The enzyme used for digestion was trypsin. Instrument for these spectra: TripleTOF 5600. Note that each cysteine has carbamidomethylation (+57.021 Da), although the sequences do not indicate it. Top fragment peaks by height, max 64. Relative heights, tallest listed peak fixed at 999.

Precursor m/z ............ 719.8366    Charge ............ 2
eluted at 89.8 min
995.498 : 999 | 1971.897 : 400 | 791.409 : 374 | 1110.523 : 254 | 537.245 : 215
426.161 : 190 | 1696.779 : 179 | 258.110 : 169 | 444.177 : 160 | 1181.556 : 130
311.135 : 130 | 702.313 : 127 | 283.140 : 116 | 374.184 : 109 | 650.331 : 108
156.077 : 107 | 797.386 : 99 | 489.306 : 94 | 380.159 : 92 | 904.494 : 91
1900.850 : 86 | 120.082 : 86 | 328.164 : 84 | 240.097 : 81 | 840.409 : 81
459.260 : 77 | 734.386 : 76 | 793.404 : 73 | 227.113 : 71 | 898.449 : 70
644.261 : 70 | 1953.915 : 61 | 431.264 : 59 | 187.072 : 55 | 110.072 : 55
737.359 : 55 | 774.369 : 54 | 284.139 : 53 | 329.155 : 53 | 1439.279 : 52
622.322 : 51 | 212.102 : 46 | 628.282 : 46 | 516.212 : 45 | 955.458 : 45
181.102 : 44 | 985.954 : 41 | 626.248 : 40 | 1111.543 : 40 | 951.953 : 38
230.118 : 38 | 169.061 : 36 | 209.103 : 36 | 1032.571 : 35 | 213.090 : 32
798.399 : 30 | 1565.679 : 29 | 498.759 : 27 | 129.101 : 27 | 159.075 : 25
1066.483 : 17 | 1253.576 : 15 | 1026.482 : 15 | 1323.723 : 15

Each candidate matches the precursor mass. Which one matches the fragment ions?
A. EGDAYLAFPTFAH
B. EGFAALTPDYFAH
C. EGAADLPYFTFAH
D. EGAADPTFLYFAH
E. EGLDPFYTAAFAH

Candidate D, EGAADPTFLYFAH.

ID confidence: 0.99
Annotation: 156.077 [y1]; 227.113 [y2]; 374.184 [y3]; 537.245 [y4]; 650.331 [y5]; 797.386 [y6]; 898.449 [y7]; 995.498 [y8]; 1110.523 [y9]; 1181.556 [y10]; 187.072 [b2]; 258.110 [b3]; 444.177 [b5]; 209.103 [y2-H2O]; 169.061 [b2-H2O]; 240.097 [b3-H2O]; 311.135 [b4-H2O]; 426.161 [b5-H2O]; 159.075 [a2]; 459.260 [int(PTFL)]; 622.322 [int(PTFLY)]; 110.072 [imm H]; 120.082 [imm F]